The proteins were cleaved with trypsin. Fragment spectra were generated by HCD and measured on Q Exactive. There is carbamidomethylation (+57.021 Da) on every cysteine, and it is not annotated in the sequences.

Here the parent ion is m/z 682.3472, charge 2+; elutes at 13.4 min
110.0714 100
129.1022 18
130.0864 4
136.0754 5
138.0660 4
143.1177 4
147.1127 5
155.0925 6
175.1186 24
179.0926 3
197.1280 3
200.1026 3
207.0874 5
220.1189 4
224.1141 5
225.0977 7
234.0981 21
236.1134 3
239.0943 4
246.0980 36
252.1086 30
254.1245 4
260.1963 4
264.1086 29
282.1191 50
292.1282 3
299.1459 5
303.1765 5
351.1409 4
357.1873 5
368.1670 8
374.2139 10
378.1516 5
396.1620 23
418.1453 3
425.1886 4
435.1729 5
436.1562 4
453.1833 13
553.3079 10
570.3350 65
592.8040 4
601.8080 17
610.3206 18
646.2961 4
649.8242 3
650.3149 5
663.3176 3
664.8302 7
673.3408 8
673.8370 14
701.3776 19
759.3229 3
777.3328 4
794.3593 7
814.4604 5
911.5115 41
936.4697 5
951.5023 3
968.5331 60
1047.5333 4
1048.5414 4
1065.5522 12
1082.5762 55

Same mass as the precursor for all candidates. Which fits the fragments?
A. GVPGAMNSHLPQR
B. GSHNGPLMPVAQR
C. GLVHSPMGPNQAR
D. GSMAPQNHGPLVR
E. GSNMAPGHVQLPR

(B)

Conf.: 99%
Peak annotations: 110.07 -> Imm-H | 175.12 -> y1 | 197.13 -> int. PV | 200.10 -> int. AQ | 207.09 -> int. SH-H2O | 224.11 -> int. HN-CO | 225.10 -> int. SH | 252.11 -> int. HN | 254.12 -> a3 | 264.11 -> b3-H2O | 282.12 -> b3 | 303.18 -> y2 | 357.19 -> y3-NH3 | 368.17 -> a4 | 374.21 -> y3 | 378.15 -> b4-H2O | 396.16 -> b4 | 425.19 -> a5 | 435.17 -> b5-H2O | 436.16 -> b5-NH3 | 453.18 -> b5 | 553.31 -> y5-NH3 | 570.34 -> y5 | 601.81 -> y11-NH3²⁺ | 610.32 -> y11²⁺ | 646.30 -> b7-NH3 | 663.32 -> b7 | 673.34 -> p-H2O²⁺ | 673.84 -> p-NH3²⁺ | 701.38 -> y6 | 777.33 -> b8-NH3 | 794.36 -> b8 | 814.46 -> y7 | 911.51 -> y8 | 951.50 -> y9-NH3 | 968.53 -> y9 | 1065.55 -> y10-NH3 | 1082.58 -> y10